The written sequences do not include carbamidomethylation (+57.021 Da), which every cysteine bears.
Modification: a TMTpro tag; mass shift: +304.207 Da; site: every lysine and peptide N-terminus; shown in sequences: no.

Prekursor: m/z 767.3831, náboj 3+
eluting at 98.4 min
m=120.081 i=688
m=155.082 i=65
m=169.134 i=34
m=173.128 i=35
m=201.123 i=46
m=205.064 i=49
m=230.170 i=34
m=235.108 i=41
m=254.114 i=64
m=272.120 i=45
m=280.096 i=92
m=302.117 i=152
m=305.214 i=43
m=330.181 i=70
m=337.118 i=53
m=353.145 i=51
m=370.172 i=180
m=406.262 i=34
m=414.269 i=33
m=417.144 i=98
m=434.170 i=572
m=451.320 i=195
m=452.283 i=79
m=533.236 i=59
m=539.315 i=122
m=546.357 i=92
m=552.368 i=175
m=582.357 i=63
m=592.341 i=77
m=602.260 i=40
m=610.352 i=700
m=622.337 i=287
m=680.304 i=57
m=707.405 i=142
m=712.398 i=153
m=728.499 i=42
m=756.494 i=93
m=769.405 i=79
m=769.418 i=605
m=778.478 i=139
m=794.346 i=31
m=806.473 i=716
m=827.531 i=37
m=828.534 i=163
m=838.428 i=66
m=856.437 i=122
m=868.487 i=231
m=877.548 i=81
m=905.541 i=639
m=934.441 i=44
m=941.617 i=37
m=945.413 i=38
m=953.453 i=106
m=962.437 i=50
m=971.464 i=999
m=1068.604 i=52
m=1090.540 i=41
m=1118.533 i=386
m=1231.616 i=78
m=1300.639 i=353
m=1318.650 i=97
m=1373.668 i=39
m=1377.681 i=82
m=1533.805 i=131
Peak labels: {"806.473": "b5", "610.352": "b3", "120.081": "immonium F", "905.541": "b6", "434.170": "y4", "370.172": "y4-64", "302.117": "internal PGM(ox)", "707.405": "b4", "778.478": "a5", "539.315": "b2", "417.144": "y4-17", "280.096": "y2", "877.548": "a6", "452.283": "b1", "592.341": "b3-18", "582.357": "a3", "533.236": "internal PSSFN", "680.304": "internal PSSFNF", "337.118": "y3", "305.214": "whole tag", "602.260": "y6"}
Possible identities:
1. FSAPVVPSSFNFGGPAPGM(ox)N (prob. 0.99)
Mods: oxidation on M19; Formula: C99[13C]7H155N23[15N]2O30S; Mass error: +0.3 ppm; Explained intensity: 47%; Bonds covered: 10 of 19; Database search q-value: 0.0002; Measured neutral mass: 2299.127 Da

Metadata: In terms of species, the sample is from Rattus norvegicus. Conditions of this sample: material: hippocampus; time: young adult (8 weeks old at start); tmt mix: ethanol gavage and water gavage rats; fraction: 14. Digestion was done with trypsin. The peptides were measured on Q Exactive HF.